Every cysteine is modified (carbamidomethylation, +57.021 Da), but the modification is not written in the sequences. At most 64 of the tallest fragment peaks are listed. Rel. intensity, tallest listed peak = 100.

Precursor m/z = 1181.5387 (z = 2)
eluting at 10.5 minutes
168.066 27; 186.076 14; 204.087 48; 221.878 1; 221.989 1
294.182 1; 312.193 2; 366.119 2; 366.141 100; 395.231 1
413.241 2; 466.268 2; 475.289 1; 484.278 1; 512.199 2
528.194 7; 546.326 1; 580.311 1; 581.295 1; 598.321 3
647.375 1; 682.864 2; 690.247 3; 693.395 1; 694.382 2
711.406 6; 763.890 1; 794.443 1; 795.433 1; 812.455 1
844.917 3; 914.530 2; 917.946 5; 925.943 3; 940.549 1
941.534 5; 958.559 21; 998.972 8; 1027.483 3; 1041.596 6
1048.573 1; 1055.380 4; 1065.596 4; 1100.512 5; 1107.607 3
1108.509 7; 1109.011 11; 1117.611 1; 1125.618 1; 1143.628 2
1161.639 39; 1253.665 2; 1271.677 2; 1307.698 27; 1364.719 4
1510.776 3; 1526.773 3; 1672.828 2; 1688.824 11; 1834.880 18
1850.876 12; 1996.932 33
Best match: TPLTAN(+1403.51)ITK
Assignment confidence: strong
Alternatives: none
Modifications: an N-glycan of composition HexNAc3Hex4Fuc1 on N6
Chemical formula: C96H164N14O53
Theoretical neutral mass: 2361.0568 Da
Share of listed intensity explained: 73%
Bond coverage: 6 of 8
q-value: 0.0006
Precursor neutral mass: 2361.063 Da
Order not shown by the fragments: T1-L3
Matched peaks:
168.066 27 "HexNAc-2H2O"; 186.076 14 "HexNAc-H2O"; 204.087 48 "HexNAc"; 221.878 1 "n/a"; 221.989 1 "n/a"
294.182 1 "b3-H2O"; 312.193 2 "b3"; 366.119 2 "n/a"; 366.141 100 "HexHexNAc"; 395.231 1 "b4-H2O"
413.241 2 "b4"; 466.268 2 "b5-H2O"; 475.289 1 "y4"; 484.278 1 "b5"; 512.199 2 "HexHexNAcFuc"
528.194 7 "Hex2HexNAc"; 546.326 1 "y5"; 580.311 1 "b6-H2O"; 581.295 1 "b6-NH3"; 598.321 3 "b6"
647.375 1 "y6"; 682.864 2 "Y2++"; 690.247 3 "n/a"; 693.395 1 "b7-H2O"; 694.382 2 "b7-NH3"
711.406 6 "b7"; 763.890 1 "Y3++"; 794.443 1 "b8-H2O"; 795.433 1 "b8-NH3"; 812.455 1 "b8"
844.917 3 "Y4++"; 914.530 2 "n/a"; 917.946 5 "n/a"; 925.943 3 "Y5++"; 940.549 1 "n/a"
941.534 5 "n/a"; 958.559 21 "Y0"; 998.972 8 "n/a"; 1027.483 3 "n/a"; 1041.596 6 "n/a"
1048.573 1 "n/a"; 1055.380 4 "n/a"; 1065.596 4 "n/a"; 1100.512 5 "n/a"; 1107.607 3 "n/a"
1108.509 7 "n/a"; 1109.011 11 "n/a"; 1117.611 1 "n/a"; 1125.618 1 "n/a"; 1143.628 2 "n/a"
1161.639 39 "Y1"; 1253.665 2 "n/a"; 1271.677 2 "n/a"; 1307.698 27 "Y1+Fuc"; 1364.719 4 "Y2"
1510.776 3 "Y2+Fuc"; 1526.773 3 "Y3"; 1672.828 2 "n/a"; 1688.824 11 "Y4"; 1834.880 18 "n/a"
1850.876 12 "Y5"; 1996.932 33 "n/a"

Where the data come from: Organism: Homo sapiens. Protease: trypsin. Mass spectrometer Orbitrap Fusion Lumos, fragmentation HCD.